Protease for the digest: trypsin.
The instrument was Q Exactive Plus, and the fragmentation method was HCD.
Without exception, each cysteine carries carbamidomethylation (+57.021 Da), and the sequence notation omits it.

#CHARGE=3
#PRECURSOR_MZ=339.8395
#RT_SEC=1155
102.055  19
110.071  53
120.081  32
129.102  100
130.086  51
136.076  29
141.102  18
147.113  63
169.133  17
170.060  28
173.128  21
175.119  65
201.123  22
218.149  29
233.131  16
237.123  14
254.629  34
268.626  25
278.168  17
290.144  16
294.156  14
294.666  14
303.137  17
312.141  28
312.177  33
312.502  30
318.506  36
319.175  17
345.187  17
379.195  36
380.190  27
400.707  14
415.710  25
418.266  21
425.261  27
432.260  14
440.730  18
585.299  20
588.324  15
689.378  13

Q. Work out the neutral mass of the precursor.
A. Mass (neutral) 1016.497 Da, computed as (m/z − 1.00728) × 3.

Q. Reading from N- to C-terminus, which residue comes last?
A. K, that is, lysine.

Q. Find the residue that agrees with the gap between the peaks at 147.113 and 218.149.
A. gap=71.036; residue=alanine (A); residue mass=71.037

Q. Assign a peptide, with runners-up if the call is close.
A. M[+15.9949]LSDHSLAK
Estimated confidence: firm, 99%

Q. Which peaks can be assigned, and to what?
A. 147.113: y1; 218.149: y2; 418.266: y4; 278.168: y5^2+; 379.195: y7^2+; 129.102: y1-H2O; 130.086: y1-NH3; 201.123: y2-NH3; 233.131: a2; 318.506: p-CH4SO^3+; 110.071: imm(H)

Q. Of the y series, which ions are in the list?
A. y1, y2, y4, y5 and y7.